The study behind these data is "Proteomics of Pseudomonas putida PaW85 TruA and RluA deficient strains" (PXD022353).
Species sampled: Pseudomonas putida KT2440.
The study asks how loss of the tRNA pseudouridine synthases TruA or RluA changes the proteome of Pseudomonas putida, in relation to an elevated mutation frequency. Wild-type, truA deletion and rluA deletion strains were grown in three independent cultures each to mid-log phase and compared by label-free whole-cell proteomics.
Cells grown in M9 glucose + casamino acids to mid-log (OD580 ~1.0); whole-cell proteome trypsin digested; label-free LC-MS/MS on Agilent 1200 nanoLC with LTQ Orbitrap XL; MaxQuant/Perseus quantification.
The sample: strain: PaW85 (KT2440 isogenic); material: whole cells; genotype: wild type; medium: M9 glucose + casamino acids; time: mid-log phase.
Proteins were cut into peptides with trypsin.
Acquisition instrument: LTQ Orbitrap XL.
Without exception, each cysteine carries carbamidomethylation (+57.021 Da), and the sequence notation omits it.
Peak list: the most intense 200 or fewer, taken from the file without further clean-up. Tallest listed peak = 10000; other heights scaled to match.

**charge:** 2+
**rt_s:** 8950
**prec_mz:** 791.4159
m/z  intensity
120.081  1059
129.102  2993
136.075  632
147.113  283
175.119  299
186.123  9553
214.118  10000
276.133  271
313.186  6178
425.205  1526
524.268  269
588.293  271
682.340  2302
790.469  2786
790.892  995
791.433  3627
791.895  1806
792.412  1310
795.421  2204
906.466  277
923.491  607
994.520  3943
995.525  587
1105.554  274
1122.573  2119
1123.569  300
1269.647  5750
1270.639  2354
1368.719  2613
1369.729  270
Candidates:
- NVVFQAQLGTVYDK | 99%
Elemental formula: C72H112N18O22
Calculated monoisotopic mass: 1580.8199 Da
Explained intensity: 80%
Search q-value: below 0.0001
Protein: Glycine--tRNA ligase beta subunit (glyS, Q88RR9)
Precursor neutral mass: 1580.817 Da
Stretches of unproven order: N1-V2, G9-T10, Y12-D13
Ion assignments: 147.11 -> y1, 425.21 -> y3, 524.27 -> y4, 682.34 -> y6, 795.42 -> y7, 923.49 -> y8, 994.52 -> y9, 1122.57 -> y10, 1269.65 -> y11, 1368.72 -> y12, 214.12 -> b2, 313.19 -> b3, 129.10 -> y1-H2O, 906.47 -> y8-NH3, 1105.55 -> y10-NH3, 186.12 -> a2, 276.13 -> FQ internal, 120.08 -> Imm-F, 136.08 -> Imm-Y, 995.53 -> y9 13C, 1123.57 -> y10 13C, 1369.73 -> y12 13C